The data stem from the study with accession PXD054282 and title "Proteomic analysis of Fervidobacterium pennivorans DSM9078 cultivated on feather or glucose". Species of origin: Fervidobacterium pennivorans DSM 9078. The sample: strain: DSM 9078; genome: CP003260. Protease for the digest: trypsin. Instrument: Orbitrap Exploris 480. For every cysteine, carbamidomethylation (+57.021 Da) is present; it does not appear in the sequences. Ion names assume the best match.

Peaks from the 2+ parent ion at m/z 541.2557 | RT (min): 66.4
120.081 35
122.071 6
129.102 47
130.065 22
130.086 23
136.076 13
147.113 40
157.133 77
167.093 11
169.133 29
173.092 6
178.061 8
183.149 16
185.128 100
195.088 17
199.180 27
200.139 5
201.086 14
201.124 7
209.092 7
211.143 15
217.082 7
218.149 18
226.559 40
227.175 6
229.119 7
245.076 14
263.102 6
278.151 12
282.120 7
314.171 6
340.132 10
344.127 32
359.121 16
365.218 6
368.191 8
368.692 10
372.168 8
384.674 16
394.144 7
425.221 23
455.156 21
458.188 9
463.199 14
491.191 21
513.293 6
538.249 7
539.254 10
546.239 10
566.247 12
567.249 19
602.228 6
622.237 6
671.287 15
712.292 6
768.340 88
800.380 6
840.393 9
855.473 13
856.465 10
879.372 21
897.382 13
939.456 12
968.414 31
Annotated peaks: 147.113 [y1] | 278.151 [y2] | 425.221 [y3] | 671.287 [y5] | 768.340 [y6] | 384.674 [y6++] | 897.382 [y7] | 968.414 [y8] | 185.128 [b2] | 314.171 [b3] | 129.102 [y1-H2O] | 130.086 [y1-NH3] | 879.372 [y7-H2O] | 157.133 [a2] | 173.092 [int. AE-CO] | 201.086 [int. AE] | 263.102 [int. DF] | 344.127 [int. PMD] | 394.144 [int. MDF] | 622.237 [int. PMDFM] | 120.081 [Imm-F]
Possible identities:
1. IAEPMDFMK, 99%
Formula: C48H76N10O14S2
Calculated mass: 1080.4984 Da
Error: -1.4 ppm
Intensity explained: 54%
Bond coverage: 7 of 8
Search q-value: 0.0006
Protein match: 2-oxoacid:ferredoxin oxidoreductase, beta subunit (Ferpe_1200, H9UCP5)
Protein positions: 200-208
Taxon: Fervidobacterium pennivorans
Observed mass: 1080.497 Da
Order taken from the database: M5-D6